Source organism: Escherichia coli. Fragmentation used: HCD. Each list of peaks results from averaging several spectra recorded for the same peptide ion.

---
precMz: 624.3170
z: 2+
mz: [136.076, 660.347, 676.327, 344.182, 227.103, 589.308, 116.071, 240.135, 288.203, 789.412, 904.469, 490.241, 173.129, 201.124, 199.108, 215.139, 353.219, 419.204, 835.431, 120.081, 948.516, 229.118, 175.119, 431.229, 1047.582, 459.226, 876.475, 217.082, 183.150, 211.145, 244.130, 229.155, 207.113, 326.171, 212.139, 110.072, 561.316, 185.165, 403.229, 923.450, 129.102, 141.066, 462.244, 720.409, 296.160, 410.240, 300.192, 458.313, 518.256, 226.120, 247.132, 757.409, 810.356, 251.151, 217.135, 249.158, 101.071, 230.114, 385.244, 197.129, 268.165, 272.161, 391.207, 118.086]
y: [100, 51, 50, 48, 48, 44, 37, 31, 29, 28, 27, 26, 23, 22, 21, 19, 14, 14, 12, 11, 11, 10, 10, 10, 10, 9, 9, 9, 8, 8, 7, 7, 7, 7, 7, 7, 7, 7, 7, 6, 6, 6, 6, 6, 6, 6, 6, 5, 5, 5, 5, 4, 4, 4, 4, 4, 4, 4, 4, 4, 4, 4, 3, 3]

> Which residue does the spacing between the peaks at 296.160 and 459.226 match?
Gap: 163.066 | Match: tyrosine (Y) | Residue mass: 163.063

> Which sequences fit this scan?
1) E[-18.0106]LAYLSADDLR | 0.99

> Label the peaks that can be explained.
136.076: imm Y; 676.327: y(6); 288.203: y(2); 789.412: y(7); 175.119: y(1); 431.229: a(4); 459.226: b(4); 207.113: b(2)-H2O; 403.229: y(3); 296.160: b(3); 518.256: y(4); 197.129: a(2); 268.165: a(3); 272.161: internal LSA

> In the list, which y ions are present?
y1, y2, y3, y4, y6 and y7.

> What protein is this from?
Chromosome partition protein MukB (mukB, P22523), residues 1137 to 1147.